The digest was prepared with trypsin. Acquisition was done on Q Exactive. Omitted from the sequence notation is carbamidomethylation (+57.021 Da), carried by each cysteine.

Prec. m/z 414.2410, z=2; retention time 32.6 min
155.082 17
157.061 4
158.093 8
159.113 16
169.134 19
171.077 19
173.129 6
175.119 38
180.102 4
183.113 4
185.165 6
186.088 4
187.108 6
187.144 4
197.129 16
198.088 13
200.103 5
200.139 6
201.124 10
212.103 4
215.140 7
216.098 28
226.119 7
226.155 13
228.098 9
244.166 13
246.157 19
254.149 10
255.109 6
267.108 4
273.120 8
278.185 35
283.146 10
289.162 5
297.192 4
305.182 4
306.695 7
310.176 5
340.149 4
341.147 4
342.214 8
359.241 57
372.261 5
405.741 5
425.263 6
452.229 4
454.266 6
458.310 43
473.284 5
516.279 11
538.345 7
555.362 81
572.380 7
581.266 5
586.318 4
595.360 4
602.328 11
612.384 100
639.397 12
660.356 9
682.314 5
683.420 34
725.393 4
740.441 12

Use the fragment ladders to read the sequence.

Since the precursor at m/z 414.2410 has charge 2+, its neutral mass is 826.467 Da.

Reading from the C-terminal end, the y series starts at water plus a proton (19.018):
y1 175.119: +156.101 = R
y2 246.157: +71.038 = A
y3 359.241: +113.084 = L/I
y4 458.310: +99.069 = V
y5 555.362: +97.052 = P
y6 612.384: +57.022 = G
y7 683.420: +71.036 = A
y8 740.441: +57.021 = G
From the final y ion to the whole peptide (MH+): 87.03 = S

Take a proton (1.007) as the start and read the b series from the N-terminus:
b 216.098: +215.091 = a gap (could be N + T, or Q + S, in either order)
b 273.120: +57.022 = G

The match is SGAGPVLAR (calculated mass 826.466 Da). Note that the steps do not separate L from I.

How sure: 99%
Peak annotations: 155.08 (internal GP), 158.09 (y_1-NH3), 169.13 (internal PV-CO), 175.12 (y_1), 186.09 (internal GAG), 197.13 (internal PV), 198.09 (b_3-H2O), 216.10 (b_3), 226.12 (internal AGP), 246.16 (y_2), 254.15 (internal GPV), 255.11 (b_4-H2O), 273.12 (b_4), 278.19 (y_5^2), 306.70 (y_6^2), 342.21 (y_7^2), 359.24 (y_3), 458.31 (y_4), 555.36 (y_5), 595.36 (y_6-NH3), 612.38 (y_6), 683.42 (y_7), 740.44 (y_8)